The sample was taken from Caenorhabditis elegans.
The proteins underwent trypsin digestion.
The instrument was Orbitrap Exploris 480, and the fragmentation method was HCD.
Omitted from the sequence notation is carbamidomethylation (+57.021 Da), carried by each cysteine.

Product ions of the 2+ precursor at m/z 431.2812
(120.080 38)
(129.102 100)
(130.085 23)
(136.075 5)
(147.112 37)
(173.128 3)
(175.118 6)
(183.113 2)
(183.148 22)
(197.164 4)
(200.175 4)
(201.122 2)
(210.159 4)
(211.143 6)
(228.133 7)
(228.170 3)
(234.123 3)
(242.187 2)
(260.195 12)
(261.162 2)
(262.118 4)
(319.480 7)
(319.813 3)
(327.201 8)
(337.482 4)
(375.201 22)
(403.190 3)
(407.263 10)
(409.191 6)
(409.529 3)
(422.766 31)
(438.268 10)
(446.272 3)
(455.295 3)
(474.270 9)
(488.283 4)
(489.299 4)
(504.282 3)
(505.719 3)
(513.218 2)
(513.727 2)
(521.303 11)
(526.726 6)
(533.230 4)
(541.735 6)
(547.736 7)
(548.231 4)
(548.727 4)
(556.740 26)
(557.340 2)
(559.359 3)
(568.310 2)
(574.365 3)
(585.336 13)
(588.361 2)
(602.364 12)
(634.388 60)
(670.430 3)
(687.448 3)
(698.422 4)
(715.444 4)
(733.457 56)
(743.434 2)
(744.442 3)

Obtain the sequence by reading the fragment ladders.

The precursor at m/z 431.2812, charge 2+, has a neutral mass of 860.548 Da.

The y ions, taken from the C-terminus, build up from water plus a proton (19.018):
y1 147.112: +128.094 = K
y2 260.195: +113.083 = L/I
y3 407.263: +147.068 = F
y4 521.303: +114.040 = N
y5 634.388: +113.085 = L/I
y6 733.457: +99.069 = V
How far from the last y ion to MH+? 128.10 = K

b series, reading in from the N-terminus, initial value a proton (1.007):
b2 228.170: +227.163 = tentatively K + V, order unknown
b4 455.295: +227.125 = tentatively A + R, or L/I + N, or Q + V, order unknown
b5 602.364: +147.069 = F
b6 715.444: +113.080 = L/I
(MH+ - H2O) less the final b ion: 128.10 = K

The match is the peptide KVLNFLK. Its calculated mass is 860.548 Da. The mass differences alone cannot distinguish L from I.

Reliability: very high
Interpreted peaks:
y1 147.112
y2 260.195
y3 407.263
y4 521.303
y5 634.388
y6 733.457
b2 228.170
b4 455.295
b5 602.364
b6 715.444
y1-H2O 129.102
y1-NH3 130.085
y2-H2O 242.187
y4-NH3 504.282
b2-H2O 210.159
b2-NH3 211.143
b4-NH3 438.268
b5-NH3 585.336
b6-NH3 698.422
a2 200.175
a5 574.365
a6 687.448
p-NH3 2+ 422.766
int(LN) 228.133
int(NF-CO) 234.123
int(NF) 262.118
int(VLN) 327.201
int(LNF) 375.201
int(VLNF) 474.270
int(LNFL) 488.283
imm. F 120.080